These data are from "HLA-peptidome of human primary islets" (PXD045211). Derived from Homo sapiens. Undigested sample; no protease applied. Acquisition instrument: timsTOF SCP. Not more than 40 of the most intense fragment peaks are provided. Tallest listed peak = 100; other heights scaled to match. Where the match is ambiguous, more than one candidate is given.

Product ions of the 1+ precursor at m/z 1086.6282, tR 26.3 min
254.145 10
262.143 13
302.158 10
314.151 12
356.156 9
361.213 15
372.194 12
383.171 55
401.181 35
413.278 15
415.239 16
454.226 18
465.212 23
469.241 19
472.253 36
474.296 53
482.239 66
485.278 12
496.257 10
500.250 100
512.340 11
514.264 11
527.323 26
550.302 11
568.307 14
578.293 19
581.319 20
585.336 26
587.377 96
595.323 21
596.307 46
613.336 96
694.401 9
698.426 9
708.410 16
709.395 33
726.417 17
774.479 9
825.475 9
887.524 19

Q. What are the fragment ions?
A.
262.143 → y2
314.151 → b3
361.213 → y3
401.181 → b4
413.278 → SVII internal
472.253 → a5
474.296 → y4
482.239 → b5-H2O
500.250 → b5
585.336 → a6
587.377 → y5
595.323 → b6-H2O
596.307 → b6-NH3
613.336 → b6
698.426 → a7
708.410 → b7-H2O
709.395 → b7-NH3
726.417 → b7
825.475 → b8
887.524 → y8

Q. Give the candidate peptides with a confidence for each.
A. AQNSVIIVDK
Certainty: confident

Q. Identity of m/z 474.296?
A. m/z 474.296: y4, the last 4 residues (IVDK), charge 1+.

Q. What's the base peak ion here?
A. At m/z 500.250: b5, corresponding to the first 5 residues (AQNSV), charge 1+.

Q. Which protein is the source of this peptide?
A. Transferrin receptor protein 1 (TFRC, P02786), residues 196 to 205.

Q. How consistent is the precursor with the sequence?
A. A theoretical m/z of 1086.6154 puts the error at +11.8 ppm.